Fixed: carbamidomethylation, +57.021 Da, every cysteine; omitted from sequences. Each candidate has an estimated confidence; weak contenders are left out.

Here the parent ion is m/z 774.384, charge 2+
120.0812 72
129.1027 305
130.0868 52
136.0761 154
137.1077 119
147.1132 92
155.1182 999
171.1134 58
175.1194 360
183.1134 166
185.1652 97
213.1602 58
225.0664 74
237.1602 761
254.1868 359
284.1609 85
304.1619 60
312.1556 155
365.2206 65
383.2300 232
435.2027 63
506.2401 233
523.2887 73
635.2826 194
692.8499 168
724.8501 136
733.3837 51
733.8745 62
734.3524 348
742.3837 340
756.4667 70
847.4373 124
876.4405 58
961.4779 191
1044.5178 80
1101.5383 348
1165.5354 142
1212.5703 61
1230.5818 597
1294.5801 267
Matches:
1. (+26)-VKEGM(ox)NIVEAMER [high, 85%]
Modifications: an acetaldehyde adduct on the N-terminus and oxidation on M5 | Calculated mass: 1546.7483 Da | Share of listed intensity explained: 63% | Backbone bonds with an ion: 10 of 12 | From protein: Peptidyl-prolyl cis-trans isomerase A (PPIA, P62937) | Species: Homo sapiens
Marked peaks:
120.0812 72 ?
129.1027 305 ?
130.0868 52 ?
136.0761 154 ?
137.1077 119 ?
147.1132 92 ?
155.1182 999 ?
171.1134 58 ?
175.1194 360 y1+
183.1134 166 ?
185.1652 97 internal IV-CO
213.1602 58 internal IV
225.0664 74 ?
237.1602 761 b2-NH3+
254.1868 359 b2+
284.1609 85 ?
304.1619 60 y2+
312.1556 155 ?
365.2206 65 b3-H2O+
383.2300 232 b3+
435.2027 63 y3+
506.2401 233 y4+
523.2887 73 b5-CH4SO+
635.2826 194 y5+
692.8499 168 ?
724.8501 136 ?
733.3837 51 ?
733.8745 62 ?
734.3524 348 y6+
742.3837 340 prec-CH4SO++
756.4667 70 ?
847.4373 124 y7+
876.4405 58 ?
961.4779 191 y8+
1044.5178 80 y9-CH4SO+
1101.5383 348 y10-CH4SO+
1165.5354 142 y10+
1212.5703 61 ?
1230.5818 597 y11-CH4SO+
1294.5801 267 y11+

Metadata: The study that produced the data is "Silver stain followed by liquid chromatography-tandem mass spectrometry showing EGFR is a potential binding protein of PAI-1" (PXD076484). The sample was obtained from Homo sapiens. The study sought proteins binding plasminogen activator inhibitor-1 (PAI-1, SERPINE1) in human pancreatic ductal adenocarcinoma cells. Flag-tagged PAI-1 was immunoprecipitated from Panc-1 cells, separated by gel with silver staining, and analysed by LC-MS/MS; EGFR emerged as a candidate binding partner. Recorded for this sample: strain: Panc-1; material: pancreatic ductal adenocarcinoma cells; treatment: pull-down with bait Flag-PAI-1; extract: anti-Flag immunoprecipitate. Cleavage enzyme: trypsin. Fragmentation by HCD; spectra measured on Q Exactive Plus.